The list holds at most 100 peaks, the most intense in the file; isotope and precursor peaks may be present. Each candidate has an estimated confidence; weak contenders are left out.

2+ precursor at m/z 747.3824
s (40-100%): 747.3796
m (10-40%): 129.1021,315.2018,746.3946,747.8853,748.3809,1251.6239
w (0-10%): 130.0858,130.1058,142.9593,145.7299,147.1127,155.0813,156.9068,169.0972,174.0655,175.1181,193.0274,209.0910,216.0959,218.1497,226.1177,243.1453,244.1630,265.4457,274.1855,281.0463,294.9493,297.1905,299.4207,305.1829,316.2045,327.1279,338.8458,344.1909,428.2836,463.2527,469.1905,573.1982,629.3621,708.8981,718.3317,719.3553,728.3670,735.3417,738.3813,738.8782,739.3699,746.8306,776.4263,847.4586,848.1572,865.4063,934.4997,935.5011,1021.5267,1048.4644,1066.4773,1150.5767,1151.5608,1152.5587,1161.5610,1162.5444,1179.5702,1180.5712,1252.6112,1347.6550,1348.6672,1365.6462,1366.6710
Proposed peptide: KNTESSAFGGSLPAK
P(correct): 99%
PTMs: none | Molecular formula: C64H104N18O23 | Explained intensity: 82% | Taxon: Homo sapiens | Neutral mass: 1492.750 Da | Order not shown by the fragments: G9-S11
Fragment assignments:
| m/z | ion |
|---|---|
| 129.1021 | y1-H2O |
| 130.0858 | y1-NH3 |
| 130.1058 | y1-H2O isotope |
| 147.1127 | y1 |
| 169.0972 | int. PA |
| 216.0959 | int. NT |
| 218.1497 | y2 |
| 226.1177 | b2-NH3 |
| 243.1453 | b2 |
| 297.1905 | y3-H2O |
| 315.2018 | y3 |
| 316.2045 | y3 isotope |
| 344.1909 | b3 |
| 428.2836 | y4 |
| 629.3621 | y7 |
| 718.3317 | b7 |
| 738.3813 | precursor-H2O++ |
| 738.8782 | precursor-NH3++ |
| 747.3796 | precursor++ |
| 747.8853 | precursor++ isotope |
| 748.3809 | precursor++ 2nd isotope |
| 776.4263 | y8 |
| 847.4586 | y9 |
| 865.4063 | b8 |
| 934.4997 | y10 |
| 935.5011 | y10 isotope |
| 1021.5267 | y11 |
| 1048.4644 | b11-H2O |
| 1066.4773 | b11 |
| 1150.5767 | y12 |
| 1151.5608 | a12 |
| 1152.5587 | a12 isotope |
| 1161.5610 | b12-H2O |
| 1162.5444 | b12-NH3 |
| 1179.5702 | b12 |
| 1180.5712 | b12 isotope |
| 1251.6239 | y13 |
| 1347.6550 | b14 |
| 1348.6672 | b14 isotope |
| 1365.6462 | y14 |

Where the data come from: The sample was sourced from Homo sapiens. Fragmentation mode: HCD.